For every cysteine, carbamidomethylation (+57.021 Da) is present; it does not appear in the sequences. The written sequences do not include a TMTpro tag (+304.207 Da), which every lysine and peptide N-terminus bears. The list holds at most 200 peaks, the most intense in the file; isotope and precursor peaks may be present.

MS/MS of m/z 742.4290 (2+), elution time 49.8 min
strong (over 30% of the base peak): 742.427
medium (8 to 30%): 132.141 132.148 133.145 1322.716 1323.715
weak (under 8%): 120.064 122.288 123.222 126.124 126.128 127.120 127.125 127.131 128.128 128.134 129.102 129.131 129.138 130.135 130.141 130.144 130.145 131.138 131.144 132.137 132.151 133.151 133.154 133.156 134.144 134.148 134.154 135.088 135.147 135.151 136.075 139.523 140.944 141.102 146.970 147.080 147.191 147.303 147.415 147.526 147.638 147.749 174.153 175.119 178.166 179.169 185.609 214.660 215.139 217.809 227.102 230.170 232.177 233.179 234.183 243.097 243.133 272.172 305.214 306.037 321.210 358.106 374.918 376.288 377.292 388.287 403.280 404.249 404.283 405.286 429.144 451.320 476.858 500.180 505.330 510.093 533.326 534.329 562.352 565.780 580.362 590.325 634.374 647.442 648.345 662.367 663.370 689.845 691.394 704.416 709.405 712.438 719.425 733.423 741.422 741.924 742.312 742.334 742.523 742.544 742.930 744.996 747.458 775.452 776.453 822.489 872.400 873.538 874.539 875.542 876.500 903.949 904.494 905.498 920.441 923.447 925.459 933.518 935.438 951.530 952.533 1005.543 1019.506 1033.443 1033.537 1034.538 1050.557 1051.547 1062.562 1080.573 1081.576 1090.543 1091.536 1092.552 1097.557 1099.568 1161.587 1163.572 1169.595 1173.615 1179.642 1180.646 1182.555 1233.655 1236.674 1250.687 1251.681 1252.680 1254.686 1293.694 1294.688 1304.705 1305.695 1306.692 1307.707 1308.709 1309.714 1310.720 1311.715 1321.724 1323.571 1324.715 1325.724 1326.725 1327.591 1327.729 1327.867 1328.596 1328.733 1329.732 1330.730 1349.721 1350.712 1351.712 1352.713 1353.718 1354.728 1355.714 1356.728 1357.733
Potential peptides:
- VEELEEK - 99%
Formula: C53[13C]14H112N10[15N]4O22
Calculated monoisotopic mass: 1482.8427 Da
Mass error: +0.5 ppm
Bond coverage: 6 of 6
Fragment assignments:
126.124	reporter ion
126.128	reporter ion
127.120	reporter ion
127.125	reporter ion
127.131	reporter ion
128.128	reporter ion
128.134	reporter ion
129.131	reporter ion
129.138	reporter ion
130.135	reporter ion
130.141	reporter ion
130.144	reporter ion
130.145	reporter ion
131.138	reporter ion
131.144	reporter ion
132.137	reporter ion
132.141	reporter ion
132.148	reporter ion
132.151	reporter ion
133.145	reporter ion
133.151	reporter ion
133.154	reporter ion
133.156	reporter ion
134.144	reporter ion
134.148	reporter ion
134.154	reporter ion
135.147	reporter ion
135.151	reporter ion
305.214	cleaved tag
376.288	a1
377.292	a1 M+1
404.283	b1
405.286	b1 M+1
451.320	y1
505.330	a2
533.326	b2
534.329	b2 M+1
562.352	y2-18
580.362	y2
634.374	a3
662.367	b3
663.370	b3 M+1
691.394	y3-18
709.405	y3
733.423	precursor-18^2
742.427	precursor^2
742.930	precursor^2 M+1
747.458	a4
775.452	b4
776.453	b4 M+1
822.489	y4
876.500	a5
904.494	b5
905.498	b5 M+1
933.518	y5-18
951.530	y5
952.533	y5 M+1
1005.543	a6
1033.537	b6
1034.538	b6 M+1
1062.562	y6-18
1080.573	y6
1081.576	y6 M+1

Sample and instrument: The sample analysed here came from Mus musculus. Conditions of this sample: extract: streptavidin-enriched biotinylated proteins; fraction: fraction 2. Enzyme: trypsin. Fragmentation technique: HCD.